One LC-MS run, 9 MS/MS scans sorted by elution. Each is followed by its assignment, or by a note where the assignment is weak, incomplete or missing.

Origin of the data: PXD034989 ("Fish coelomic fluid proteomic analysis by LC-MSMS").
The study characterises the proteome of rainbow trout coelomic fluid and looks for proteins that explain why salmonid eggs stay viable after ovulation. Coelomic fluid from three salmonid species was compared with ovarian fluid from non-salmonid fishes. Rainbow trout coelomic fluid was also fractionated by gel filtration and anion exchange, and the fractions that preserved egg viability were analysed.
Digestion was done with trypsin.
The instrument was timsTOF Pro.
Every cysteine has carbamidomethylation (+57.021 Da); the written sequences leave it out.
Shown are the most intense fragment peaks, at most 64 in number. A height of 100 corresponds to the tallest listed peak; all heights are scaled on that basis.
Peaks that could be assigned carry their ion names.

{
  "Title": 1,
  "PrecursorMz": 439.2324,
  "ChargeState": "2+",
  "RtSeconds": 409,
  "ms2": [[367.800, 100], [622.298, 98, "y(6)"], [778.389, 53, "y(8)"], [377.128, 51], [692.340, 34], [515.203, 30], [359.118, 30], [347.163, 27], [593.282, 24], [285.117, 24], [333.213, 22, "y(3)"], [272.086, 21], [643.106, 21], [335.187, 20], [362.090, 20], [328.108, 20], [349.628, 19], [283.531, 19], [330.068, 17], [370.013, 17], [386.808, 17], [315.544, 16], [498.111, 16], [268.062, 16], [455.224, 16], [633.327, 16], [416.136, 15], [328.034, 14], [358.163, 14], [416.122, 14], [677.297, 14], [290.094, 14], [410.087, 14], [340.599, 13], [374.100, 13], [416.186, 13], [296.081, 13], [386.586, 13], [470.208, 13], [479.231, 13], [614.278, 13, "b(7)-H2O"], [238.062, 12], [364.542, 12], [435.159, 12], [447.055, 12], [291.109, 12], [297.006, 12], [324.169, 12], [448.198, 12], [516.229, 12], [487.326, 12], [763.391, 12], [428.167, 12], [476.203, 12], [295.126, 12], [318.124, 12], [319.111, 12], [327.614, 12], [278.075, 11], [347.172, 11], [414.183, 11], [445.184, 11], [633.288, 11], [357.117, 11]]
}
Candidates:
  VGVSSDSVK (50%)

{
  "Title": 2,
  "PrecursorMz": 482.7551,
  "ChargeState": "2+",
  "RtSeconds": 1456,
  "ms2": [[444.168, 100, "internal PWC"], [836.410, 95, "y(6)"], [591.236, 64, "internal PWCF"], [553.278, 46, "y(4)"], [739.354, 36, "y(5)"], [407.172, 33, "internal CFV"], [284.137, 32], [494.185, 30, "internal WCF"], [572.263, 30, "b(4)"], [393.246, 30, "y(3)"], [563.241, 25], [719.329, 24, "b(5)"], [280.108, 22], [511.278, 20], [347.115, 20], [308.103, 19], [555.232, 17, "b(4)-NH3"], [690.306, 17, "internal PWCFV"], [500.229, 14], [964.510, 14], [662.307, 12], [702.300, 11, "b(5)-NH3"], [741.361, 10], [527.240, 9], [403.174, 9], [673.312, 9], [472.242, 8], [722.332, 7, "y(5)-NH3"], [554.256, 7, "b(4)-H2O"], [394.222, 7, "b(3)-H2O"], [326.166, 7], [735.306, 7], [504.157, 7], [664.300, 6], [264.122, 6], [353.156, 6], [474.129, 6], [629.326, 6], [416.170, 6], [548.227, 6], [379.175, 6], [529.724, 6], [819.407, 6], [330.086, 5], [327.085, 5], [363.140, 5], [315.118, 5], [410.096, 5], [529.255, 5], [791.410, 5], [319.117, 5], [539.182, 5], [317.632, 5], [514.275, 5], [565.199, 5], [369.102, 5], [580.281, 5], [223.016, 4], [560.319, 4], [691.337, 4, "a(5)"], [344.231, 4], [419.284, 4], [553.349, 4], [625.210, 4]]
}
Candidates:
  KPWCFVK (90%)
Mods: only the fixed ones

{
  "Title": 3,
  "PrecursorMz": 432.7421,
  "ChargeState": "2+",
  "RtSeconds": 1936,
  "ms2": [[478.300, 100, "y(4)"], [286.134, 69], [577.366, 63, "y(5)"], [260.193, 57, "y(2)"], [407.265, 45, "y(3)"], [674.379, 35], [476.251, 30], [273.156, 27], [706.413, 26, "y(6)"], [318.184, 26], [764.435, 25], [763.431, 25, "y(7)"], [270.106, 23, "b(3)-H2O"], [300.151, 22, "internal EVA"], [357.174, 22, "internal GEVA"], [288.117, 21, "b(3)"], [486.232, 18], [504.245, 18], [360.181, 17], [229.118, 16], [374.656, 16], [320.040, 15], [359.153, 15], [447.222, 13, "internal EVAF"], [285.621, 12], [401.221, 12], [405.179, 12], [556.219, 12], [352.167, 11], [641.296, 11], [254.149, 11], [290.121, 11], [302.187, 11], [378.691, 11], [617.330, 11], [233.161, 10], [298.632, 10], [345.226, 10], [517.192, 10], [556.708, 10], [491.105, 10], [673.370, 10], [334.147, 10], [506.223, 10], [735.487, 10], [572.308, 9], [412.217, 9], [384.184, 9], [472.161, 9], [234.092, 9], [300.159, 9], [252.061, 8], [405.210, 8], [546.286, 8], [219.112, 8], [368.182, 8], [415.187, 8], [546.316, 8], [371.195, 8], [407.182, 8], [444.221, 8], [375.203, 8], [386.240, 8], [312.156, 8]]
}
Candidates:
  TGEVAFIK (95%)
Mods: none

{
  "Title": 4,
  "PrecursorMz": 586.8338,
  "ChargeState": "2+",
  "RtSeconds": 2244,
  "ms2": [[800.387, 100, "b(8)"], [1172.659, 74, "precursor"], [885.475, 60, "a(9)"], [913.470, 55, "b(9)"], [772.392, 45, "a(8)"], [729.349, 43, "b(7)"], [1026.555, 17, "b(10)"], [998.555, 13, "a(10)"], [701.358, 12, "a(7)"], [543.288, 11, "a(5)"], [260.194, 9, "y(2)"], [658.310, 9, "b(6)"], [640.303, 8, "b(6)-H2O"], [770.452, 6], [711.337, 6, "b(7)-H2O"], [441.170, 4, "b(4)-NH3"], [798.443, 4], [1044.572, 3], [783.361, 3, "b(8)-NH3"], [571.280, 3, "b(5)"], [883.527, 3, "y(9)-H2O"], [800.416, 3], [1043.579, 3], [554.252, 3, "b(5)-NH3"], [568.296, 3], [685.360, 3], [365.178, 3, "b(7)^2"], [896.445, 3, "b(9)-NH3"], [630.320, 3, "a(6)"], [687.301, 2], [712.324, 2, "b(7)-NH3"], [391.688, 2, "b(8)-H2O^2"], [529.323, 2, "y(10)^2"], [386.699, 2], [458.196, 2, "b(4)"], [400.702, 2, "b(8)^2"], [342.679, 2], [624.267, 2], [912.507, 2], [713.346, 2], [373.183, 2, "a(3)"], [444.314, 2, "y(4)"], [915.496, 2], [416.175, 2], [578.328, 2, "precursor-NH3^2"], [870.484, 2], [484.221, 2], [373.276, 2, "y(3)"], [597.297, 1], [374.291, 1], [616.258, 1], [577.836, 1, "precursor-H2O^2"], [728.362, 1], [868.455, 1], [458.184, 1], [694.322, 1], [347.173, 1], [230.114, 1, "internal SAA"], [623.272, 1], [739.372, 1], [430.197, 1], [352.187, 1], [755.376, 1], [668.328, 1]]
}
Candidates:
  DREGISAAILK (98%)
Mods: none

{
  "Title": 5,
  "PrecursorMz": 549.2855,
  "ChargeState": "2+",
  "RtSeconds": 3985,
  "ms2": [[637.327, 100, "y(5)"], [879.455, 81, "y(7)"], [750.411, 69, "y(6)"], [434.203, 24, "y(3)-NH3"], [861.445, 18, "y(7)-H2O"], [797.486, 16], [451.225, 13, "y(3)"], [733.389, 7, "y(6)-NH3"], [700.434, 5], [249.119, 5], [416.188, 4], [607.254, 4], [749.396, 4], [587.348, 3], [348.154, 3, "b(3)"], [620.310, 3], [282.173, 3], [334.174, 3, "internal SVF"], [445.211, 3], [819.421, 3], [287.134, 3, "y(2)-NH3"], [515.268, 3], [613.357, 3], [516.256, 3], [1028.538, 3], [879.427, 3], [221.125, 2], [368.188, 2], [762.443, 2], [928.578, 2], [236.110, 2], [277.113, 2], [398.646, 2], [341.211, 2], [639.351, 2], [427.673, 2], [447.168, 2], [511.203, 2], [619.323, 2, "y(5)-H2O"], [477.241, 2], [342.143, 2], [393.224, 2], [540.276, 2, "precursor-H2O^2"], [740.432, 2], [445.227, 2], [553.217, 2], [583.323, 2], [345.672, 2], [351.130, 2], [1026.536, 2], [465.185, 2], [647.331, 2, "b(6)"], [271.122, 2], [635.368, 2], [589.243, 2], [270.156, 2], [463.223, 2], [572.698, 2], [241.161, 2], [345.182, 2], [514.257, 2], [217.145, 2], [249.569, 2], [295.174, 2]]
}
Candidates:
  AFEISVFER (90%)
Mods: none

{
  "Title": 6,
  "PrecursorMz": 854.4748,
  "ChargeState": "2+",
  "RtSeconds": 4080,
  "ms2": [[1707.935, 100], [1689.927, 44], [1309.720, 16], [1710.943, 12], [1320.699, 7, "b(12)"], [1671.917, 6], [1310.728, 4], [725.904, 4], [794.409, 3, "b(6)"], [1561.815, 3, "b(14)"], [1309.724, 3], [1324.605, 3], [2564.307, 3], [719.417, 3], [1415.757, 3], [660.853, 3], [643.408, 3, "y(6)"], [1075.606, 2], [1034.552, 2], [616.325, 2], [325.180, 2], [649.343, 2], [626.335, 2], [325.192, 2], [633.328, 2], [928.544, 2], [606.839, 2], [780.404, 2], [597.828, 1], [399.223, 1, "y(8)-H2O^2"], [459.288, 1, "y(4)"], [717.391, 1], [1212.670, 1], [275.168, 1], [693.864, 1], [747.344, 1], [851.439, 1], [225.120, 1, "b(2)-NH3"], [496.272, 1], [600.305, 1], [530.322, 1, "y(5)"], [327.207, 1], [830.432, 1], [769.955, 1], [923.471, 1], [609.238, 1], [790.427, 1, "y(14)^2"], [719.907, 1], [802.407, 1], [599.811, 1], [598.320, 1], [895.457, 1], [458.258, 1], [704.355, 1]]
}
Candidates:
  QLFIEYVGDLAAQIK (65%)

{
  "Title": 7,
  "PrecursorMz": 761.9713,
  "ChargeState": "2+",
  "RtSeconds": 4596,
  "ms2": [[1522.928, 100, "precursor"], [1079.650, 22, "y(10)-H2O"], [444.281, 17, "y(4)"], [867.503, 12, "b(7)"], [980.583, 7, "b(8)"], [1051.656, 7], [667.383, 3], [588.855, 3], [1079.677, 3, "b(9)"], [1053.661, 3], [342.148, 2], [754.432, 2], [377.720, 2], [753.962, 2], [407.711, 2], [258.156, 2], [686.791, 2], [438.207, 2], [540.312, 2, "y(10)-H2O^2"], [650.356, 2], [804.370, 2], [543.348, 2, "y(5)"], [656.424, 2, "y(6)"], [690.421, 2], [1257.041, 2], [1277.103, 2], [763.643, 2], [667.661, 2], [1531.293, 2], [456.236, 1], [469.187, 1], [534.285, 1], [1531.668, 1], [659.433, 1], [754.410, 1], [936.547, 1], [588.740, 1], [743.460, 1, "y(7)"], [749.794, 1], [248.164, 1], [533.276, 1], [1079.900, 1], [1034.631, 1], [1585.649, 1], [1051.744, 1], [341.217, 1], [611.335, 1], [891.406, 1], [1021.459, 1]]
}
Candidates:
  RIREKPSLVVTPK (45%)

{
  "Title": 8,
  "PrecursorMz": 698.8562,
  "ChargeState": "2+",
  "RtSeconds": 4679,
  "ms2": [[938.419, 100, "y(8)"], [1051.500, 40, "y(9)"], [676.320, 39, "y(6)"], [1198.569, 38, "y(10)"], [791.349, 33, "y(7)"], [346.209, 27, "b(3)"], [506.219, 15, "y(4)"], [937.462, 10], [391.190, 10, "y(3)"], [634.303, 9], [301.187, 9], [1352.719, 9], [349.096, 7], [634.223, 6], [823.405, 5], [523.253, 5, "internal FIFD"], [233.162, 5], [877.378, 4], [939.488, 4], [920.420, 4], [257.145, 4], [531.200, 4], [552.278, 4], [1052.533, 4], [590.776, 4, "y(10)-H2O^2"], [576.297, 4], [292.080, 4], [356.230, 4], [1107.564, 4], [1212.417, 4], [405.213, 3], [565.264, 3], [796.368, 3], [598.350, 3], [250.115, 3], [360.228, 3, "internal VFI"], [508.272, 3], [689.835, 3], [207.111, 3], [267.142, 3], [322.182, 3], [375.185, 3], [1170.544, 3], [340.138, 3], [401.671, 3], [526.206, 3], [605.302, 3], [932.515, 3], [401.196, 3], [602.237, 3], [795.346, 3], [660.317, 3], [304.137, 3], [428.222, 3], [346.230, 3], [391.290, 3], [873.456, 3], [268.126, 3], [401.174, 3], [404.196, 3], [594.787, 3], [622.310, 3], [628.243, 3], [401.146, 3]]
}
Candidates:
  VVFIFDGLDESR (98%)
Mods: none

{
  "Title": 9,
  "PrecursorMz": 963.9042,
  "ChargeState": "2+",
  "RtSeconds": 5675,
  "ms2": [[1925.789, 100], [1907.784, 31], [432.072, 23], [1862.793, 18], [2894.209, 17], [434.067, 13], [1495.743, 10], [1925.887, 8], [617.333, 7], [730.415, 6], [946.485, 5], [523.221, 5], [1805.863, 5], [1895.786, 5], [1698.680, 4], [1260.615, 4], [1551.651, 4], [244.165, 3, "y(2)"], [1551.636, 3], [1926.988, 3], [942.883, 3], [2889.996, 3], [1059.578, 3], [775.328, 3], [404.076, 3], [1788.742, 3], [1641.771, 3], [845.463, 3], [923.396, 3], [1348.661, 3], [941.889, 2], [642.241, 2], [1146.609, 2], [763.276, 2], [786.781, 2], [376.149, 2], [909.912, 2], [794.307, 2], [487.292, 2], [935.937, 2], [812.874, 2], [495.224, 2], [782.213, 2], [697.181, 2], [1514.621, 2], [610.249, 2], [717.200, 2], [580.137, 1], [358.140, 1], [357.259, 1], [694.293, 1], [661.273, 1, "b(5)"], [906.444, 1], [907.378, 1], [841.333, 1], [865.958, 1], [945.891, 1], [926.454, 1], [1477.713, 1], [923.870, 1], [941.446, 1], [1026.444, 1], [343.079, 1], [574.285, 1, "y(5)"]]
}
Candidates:
  TQCRDSSTQCEESNPK (55%)